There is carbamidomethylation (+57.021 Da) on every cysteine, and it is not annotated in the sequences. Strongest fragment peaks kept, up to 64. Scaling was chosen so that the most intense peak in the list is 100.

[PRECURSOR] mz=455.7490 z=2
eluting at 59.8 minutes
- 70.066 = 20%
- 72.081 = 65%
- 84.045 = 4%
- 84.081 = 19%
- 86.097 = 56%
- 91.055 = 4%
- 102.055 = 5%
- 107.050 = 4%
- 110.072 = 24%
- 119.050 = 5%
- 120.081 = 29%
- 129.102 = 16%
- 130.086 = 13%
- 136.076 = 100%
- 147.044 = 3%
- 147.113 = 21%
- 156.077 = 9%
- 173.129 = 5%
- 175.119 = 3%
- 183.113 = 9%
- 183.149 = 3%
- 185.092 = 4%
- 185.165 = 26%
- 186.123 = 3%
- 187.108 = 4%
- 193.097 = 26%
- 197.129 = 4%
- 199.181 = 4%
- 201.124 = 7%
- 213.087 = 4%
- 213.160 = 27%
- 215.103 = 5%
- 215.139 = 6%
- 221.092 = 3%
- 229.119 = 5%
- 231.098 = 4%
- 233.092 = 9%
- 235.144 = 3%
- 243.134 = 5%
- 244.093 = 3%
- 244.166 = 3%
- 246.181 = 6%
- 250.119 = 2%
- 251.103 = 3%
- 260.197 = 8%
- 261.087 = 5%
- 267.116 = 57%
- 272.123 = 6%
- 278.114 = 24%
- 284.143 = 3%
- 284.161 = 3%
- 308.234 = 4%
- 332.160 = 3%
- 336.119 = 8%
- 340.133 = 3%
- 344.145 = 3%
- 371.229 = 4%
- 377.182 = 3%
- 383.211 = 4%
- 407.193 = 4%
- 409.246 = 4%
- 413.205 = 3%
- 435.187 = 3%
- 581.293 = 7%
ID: GYSLTEIK
Est. probability: 0.80
Competing matches: none
Measured neutral mass: 909.483 Da
Explained peaks:
- 84.045: imm E-H2O
- 84.081: imm K-NH3
- 86.097: imm L/I
- 102.055: imm E
- 129.102: y1-H2O
- 130.086: y1-NH3
- 136.076: imm Y
- 147.113: y1
- 193.097: a2
- 221.092: b2
- 260.197: y2
- 371.229: y3-H2O

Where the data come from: Taxon: Staphylococcus aureus. Sample conditions: strain: SA191REV (sequence type 239); material: cells; medium: LB. Digestion of the proteins employed trypsin. MS used: Q Exactive HF.